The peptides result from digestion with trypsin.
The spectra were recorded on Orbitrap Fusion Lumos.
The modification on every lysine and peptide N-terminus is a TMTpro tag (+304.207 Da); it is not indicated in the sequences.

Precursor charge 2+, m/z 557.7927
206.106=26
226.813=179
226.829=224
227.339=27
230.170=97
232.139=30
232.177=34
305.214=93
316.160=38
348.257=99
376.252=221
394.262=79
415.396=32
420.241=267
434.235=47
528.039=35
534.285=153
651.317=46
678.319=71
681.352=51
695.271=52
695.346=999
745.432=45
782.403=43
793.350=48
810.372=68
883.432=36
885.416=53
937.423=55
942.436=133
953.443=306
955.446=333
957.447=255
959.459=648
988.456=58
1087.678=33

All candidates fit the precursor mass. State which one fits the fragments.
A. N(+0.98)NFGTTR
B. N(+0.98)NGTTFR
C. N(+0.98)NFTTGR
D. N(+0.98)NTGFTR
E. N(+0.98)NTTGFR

It is C, N(+0.98)NFTTGR. The b and y ions that match come to 5 for A, 3 for B, 7 for C, 3 for D and 3 for E.

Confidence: 0.99
Marked peaks: [(232.139, "y2"), (305.214, "tag ion"), (316.160, "y3-17"), (420.241, "b1"), (434.235, "y4"), (534.285, "b2"), (678.319, "y6-17"), (681.352, "b3"), (695.346, "y6"), (782.403, "b4")]